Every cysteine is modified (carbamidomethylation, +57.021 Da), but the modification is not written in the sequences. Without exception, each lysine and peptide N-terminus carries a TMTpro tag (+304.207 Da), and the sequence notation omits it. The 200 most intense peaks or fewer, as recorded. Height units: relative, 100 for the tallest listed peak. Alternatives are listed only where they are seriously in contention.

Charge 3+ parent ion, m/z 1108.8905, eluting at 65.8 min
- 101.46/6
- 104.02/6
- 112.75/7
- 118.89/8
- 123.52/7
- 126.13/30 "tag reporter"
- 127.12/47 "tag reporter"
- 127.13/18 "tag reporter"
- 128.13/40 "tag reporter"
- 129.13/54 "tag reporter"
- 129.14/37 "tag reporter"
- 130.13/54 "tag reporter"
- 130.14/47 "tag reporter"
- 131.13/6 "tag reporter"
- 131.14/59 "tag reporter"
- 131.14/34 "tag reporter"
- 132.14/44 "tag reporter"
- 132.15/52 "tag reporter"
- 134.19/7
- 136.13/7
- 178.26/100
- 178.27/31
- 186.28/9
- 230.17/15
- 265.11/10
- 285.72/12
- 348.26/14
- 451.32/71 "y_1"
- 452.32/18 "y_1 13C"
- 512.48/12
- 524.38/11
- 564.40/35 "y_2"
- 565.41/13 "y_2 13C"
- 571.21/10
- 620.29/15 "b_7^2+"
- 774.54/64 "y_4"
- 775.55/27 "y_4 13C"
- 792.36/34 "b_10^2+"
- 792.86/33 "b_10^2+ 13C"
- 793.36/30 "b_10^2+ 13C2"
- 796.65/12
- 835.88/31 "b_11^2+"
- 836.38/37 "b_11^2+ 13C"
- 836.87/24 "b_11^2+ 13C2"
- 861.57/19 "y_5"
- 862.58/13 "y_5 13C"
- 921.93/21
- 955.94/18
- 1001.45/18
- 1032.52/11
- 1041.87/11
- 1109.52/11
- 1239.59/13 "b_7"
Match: TLRECCDTQDSVACFSTQSPLLK (90%)
Elemental formula: C127[13C]14H232N34[15N]4O47S3
Calculated monoisotopic mass: 3323.6445 Da
Precursor error: +1.5 ppm
Matched intensity: 73%
Bonds covered: 7 of 22
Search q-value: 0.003
From protein: Vitamin D-binding protein (Gc, P21614)
Position in protein: 371-393
Protein's organism: Mus musculus
Neutral mass: 3323.650 Da
Order not fixed by the main ion series: T1-D7, T8-D10, V12-Q18, P20-L21

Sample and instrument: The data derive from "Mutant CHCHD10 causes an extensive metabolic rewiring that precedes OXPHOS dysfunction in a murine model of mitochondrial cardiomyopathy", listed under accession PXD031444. Species of origin: Mus musculus. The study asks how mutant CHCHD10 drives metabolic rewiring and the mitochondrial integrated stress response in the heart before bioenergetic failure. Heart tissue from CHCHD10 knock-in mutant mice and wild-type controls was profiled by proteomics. The sample: material: heart. Protein digestion was performed with trypsin. MS2 spectra: HCD, acquired on Orbitrap Fusion Lumos.